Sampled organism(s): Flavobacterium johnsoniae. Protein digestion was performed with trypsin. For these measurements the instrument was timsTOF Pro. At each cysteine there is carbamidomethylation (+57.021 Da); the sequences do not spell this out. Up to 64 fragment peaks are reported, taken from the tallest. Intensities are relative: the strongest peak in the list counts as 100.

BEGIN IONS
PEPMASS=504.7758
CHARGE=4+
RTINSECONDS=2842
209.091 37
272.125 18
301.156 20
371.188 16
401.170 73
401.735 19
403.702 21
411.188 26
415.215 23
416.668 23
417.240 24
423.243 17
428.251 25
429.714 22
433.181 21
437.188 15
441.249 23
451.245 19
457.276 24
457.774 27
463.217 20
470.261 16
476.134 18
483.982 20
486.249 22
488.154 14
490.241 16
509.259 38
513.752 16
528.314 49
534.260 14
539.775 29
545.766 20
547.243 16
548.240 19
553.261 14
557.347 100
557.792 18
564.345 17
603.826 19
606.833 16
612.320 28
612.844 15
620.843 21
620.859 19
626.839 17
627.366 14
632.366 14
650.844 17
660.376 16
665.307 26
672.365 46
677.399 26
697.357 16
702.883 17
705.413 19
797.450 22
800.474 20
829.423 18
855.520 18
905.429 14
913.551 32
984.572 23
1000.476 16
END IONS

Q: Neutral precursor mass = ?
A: It comes to 2015.074 Da, via (m/z − 1.00728) × 4.

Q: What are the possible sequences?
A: AEAEVYLNAAALKDPANKK
Probability: 0.99

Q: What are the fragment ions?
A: 272.125 (b3) | 401.170 (b4) | 428.251 (ALKD internal) | 457.276 (y8 2+) | 457.774 (y8 2+ isotope) | 463.217 (AEVY internal) | 528.314 (y10 2+) | 557.347 (y5) | 620.859 (y12 2+) | 672.365 (y6) | 677.399 (y13 2+) | 800.474 (y7) | 913.551 (y8) | 984.572 (y9)

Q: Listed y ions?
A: y5, y6, y7, y8, y9, y10, y12 and y13.

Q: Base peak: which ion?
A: The peak at m/z 557.347 is assigned to y5, which represents the last 5 residues (PANKK), charge 1+.